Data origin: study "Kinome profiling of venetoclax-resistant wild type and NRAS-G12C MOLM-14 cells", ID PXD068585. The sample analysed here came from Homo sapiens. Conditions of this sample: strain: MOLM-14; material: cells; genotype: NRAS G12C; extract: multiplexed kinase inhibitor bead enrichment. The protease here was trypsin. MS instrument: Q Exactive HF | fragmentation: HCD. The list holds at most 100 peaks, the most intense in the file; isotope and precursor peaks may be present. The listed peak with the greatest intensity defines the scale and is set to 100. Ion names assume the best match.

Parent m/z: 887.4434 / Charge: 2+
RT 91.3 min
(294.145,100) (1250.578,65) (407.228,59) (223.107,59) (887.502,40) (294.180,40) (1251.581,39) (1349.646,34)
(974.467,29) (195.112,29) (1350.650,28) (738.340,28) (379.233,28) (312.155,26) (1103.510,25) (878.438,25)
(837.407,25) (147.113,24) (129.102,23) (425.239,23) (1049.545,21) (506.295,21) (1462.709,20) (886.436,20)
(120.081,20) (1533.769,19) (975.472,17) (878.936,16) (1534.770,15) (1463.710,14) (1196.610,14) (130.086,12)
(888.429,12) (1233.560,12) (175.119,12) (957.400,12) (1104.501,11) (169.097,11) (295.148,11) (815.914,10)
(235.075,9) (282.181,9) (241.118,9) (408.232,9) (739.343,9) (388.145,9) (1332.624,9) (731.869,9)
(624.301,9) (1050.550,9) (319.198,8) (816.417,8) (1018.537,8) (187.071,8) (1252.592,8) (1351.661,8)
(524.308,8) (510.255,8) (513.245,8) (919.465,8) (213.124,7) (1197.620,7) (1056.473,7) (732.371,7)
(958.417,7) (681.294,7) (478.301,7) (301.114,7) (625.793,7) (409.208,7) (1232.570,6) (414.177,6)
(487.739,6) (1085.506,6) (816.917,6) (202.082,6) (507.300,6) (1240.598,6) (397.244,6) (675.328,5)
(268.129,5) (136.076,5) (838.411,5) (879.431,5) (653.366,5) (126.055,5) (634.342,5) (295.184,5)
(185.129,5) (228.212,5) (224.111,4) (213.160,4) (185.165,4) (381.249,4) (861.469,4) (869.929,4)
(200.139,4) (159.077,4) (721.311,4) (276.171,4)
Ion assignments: 147.113 y1 +K, 294.180 y2 +F, 409.208 y3 +D, 510.255 y4 +T, 624.301 y5 +N, 738.340 y6 +N, 837.407 y7 +V, 974.467 y8 +H, 487.739 y8(2+), 1103.510 y9 +E, 1250.578 y10 +F, 625.793 y10(2+), 1349.646 y11 +V, 675.328 y11(2+), 731.869 y12(2+) +L, 1533.769 y13 +A, 815.914 y14(2+) +P, 241.118 b2 +[+42.0106]-TP, 312.155 b3 +A, 425.239 b4 +L, 524.308 b5 +V, 129.102 y1-H2O, 130.086 y1-NH3, 276.171 y2-H2O, 721.311 y6-NH3, 1085.506 y9-H2O, 1232.570 y10-H2O, 1233.560 y10-NH3, 1332.624 y11-NH3, 223.107 b2-H2O, 294.145 b3-H2O, 407.228 b4-H2O, 506.295 b5-H2O, 653.366 b6-H2O, 919.465 b8-H2O, 1018.537 b9-H2O, 213.124 a2, 397.244 a4, 878.438 p-H2O(2+), 169.097 internal-PA, 185.129 internal-AL, 185.165 internal-LV-CO, 213.160 internal-LV, 282.181 internal-PAL, 381.249 internal-PALV, 414.177 internal-FEH, 513.245 internal-VFEH, 120.081 imm(F), 224.111 b2-H2O M+1, 295.148 b3-H2O M+1, 295.184 y2 M+1, 408.232 b4-H2O M+1, 507.300 b5-H2O M+1, 732.371 y12(2+) M+1, 739.343 y6 M+1, 816.417 y14(2+) M+1, 816.917 y14(2+) M+2, 838.411 y7 M+1, 878.936 p-H2O(2+) M+1, 879.431 p-H2O(2+) M+2, 975.472 y8 M+1, 1251.581 y10 M+1, 1252.592 y10 M+2, 1350.650 y11 M+1, 1351.661 y11 M+2, 1534.770 y13 M+1
Best hit: [+42.0106]-TPALVFEHVNNTDFK
P(correct): 85%
PTMs: acetylation on the N-terminus | Formula: C81H120N20O25 | Error: -0.6 ppm | Measured neutral mass: 1772.872 Da | Stretches of unproven order: none